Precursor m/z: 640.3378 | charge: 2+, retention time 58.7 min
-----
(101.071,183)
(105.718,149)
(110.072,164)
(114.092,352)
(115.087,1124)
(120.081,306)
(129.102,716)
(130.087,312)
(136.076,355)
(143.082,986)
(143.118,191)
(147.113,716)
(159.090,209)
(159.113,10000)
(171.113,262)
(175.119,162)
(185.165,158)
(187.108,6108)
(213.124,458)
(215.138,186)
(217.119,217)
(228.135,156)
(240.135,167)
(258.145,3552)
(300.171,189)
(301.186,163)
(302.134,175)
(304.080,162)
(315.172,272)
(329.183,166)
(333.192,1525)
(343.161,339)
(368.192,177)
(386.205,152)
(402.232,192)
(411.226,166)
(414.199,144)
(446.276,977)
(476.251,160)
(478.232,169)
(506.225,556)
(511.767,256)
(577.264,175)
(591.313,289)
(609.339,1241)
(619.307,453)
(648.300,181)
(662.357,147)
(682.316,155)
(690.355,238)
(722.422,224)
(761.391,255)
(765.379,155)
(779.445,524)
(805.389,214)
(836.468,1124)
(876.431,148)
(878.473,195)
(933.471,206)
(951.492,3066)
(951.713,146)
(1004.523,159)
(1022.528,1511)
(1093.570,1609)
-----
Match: SVAAN(deam)GGIYLWK 0.99
Elemental formula: C60H90N14O17
Precursor error: +0.2 ppm
Intensity explained: 83%
Bonds covered: 10 of 11
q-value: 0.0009
Residues whose order the peaks leave open: S1-V2
Annotation:
AA-CO internal: 115.09
y1-H2O+: 129.10
y1-NH3+: 130.09
imm(Y): 136.08
AA internal: 143.08
VA-CO internal: 143.12
y1+: 147.11
imm(W): 159.09
a2+: 159.11
VA internal: 171.11
b2+: 187.11
GGI internal: 228.14
b3-H2O+: 240.14
b3+: 258.15
LW internal: 300.17
a4+: 301.19
b4+: 329.18
y2+: 333.19
N(deam)GGI internal: 343.16
y3+: 446.28
y8++: 476.25
y9++: 511.77
y4+: 609.34
y5+: 722.42
y6+: 779.45
y7+: 836.47
y8+: 951.49
y9+: 1022.53
y10+: 1093.57

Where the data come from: Sample from Maribacter sp. MAR_2009_72. Digest: trypsin. Spectra from Q Exactive HF, fragmentation method HCD.